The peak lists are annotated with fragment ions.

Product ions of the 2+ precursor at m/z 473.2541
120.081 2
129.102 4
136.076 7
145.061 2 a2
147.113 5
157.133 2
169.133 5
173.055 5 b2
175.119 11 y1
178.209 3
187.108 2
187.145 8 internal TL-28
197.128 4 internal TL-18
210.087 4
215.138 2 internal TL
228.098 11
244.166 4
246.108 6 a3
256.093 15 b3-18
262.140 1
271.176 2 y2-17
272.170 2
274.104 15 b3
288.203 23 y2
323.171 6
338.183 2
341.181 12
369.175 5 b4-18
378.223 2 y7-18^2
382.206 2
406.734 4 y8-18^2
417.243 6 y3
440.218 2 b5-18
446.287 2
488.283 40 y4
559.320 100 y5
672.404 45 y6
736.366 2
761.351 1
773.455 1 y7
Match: DGTLAAELR
How sure: 99%
Modifications: none | Chemical formula: C39H68N12O15 | Calculated monoisotopic mass: 944.4927 Da | Error: +1.0 ppm | Matched intensity: 79% | Bonds covered: 7 of 8 | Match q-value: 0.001 | Order taken from the database: D1-G2

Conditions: Species listed for the study: Spodoptera frugiperda and Trichoplusia ni. Recorded for this sample: strain: High Five; material: cells; extract: tryptic peptides, high pH reversed-phase prefractionated; method: MaxQuant Andromeda peak list, HCD FTMS. Proteolytic enzyme: trypsin. Fragment m/z values are singly charged equivalents where a charge could be assigned, and as recorded otherwise.